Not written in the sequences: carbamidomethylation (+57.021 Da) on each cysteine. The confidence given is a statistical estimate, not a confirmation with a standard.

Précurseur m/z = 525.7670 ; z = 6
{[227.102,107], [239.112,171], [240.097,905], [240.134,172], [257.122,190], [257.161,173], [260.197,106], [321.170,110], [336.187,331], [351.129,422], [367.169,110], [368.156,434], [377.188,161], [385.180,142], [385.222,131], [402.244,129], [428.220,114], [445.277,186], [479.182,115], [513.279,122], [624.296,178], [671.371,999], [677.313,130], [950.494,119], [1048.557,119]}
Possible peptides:
  KQQQQQQQQQQQQGHKDPAAHPEGQLK (prob. 90%)
Formula: C130H209N47O45
Intensity explained: 49%
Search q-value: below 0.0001
Protein: Nucleobindin-1 (NUCB1, F6ZVE3)
Species: Macaca mulatta
Measured neutral mass: 3148.558 Da
Annotated peaks:
260.197	y2
445.277	y4
671.371	y6
336.187	y6++
950.494	y9
257.161	b2
385.222	b3
513.279	b4
321.170	b5++
240.134	b2-NH3
227.102	internal-PE
257.122	internal-QQ
385.180	internal-QQQ

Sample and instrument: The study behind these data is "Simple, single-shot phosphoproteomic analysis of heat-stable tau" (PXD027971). Organisms in this study: Macaca mulatta and Rattus norvegicus. Conditions of this sample: material: dorsolateral prefrontal cortex; time: 28.6 years of age; age group: aged; extract: heat-stable fraction, TiO2 phosphopeptide enrichment. Peptides were generated by digestion with trypsin. Data acquired on Q Exactive.